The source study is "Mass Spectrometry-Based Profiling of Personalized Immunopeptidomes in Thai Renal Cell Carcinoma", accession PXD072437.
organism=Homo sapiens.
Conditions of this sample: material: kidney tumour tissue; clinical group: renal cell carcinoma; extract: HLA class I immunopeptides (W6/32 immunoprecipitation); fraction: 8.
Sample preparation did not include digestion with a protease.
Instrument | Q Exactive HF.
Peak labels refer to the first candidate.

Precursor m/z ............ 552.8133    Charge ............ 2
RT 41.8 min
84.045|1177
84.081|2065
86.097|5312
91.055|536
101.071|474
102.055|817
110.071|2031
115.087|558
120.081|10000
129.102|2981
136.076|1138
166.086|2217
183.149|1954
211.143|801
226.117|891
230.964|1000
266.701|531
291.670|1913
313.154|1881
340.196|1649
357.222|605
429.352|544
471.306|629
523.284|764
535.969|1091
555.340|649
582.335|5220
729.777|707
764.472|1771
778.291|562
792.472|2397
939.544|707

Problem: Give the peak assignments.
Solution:
- 120.081: imm F
- 86.097: imm L/I
- 582.335: b(5)
- 792.472: b(7)
- 166.086: y(1)
- 183.149: int IP-CO
- 291.670: b(5)++
- 313.154: y(2)
- 764.472: a(7)
- 340.196: b(6)++
- 84.045: imm Q-NH3
- 226.117: int PQ
- 211.143: int IP
- 523.284: y(4)
- 939.544: b(8)
- 357.222: b(3)
- 101.071: imm Q

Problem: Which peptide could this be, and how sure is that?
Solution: SRIPQPLFF (0.98)

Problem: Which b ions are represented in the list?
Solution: b3, b5, b6, b7 and b8.

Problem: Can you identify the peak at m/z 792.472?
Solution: The ion at m/z 792.472 is b(7), corresponding to the first 7 residues (SRIPQPL), charge 1+.

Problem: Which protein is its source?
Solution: Platelet-activating factor acetylhydrolase (PLA2G7, Q13093), residues 308 to 316.

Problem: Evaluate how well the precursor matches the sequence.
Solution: The expected m/z is 552.8137, making the error -0.6 ppm.